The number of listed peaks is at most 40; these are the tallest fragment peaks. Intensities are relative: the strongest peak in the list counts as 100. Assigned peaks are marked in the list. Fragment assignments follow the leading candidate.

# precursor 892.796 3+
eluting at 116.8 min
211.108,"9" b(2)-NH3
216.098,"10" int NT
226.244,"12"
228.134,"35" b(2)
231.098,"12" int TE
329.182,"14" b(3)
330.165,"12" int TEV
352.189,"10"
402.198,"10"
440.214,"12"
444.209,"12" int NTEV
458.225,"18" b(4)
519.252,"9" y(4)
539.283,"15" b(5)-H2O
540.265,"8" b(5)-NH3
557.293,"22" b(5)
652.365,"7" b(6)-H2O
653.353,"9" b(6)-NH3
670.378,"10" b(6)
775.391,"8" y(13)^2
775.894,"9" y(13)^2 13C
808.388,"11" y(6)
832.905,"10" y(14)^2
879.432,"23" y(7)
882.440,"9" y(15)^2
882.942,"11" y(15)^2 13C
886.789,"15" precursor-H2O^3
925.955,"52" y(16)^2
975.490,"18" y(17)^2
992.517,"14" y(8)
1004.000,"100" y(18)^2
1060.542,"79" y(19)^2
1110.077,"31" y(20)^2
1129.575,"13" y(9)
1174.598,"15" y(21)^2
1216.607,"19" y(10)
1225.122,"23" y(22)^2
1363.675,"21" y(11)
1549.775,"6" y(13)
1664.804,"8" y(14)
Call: LNTEVLGVSVDSVFSHLAW[Trp->Kynurenin]VQTDR
Estimated confidence: fairly high
Modifications: oxidation to kynurenine on W19
Formula: C118H186N32O39
Theoretical neutral mass: 2675.3555 Da
Share of listed intensity explained: 94%
Bonds covered: 17 of 23
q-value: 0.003
Neutral mass: 2675.366 Da
Residues the ladder does not order: L1-N2, S12-V13, W19-V20, Q21-R24

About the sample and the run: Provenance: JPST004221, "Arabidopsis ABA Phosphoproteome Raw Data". The biological material was derived from Arabidopsis thaliana. Conditions of this sample: strain: Col-0; genotype: wild type; material: shoot; treatment: abscisic acid (ABA); dose: 50 µM; time: 90 min; extract: phosphopeptide enrichment (HAMMOC). The protease here was trypsin. Peptides were fragmented with HCD and the spectra were recorded on Q Exactive.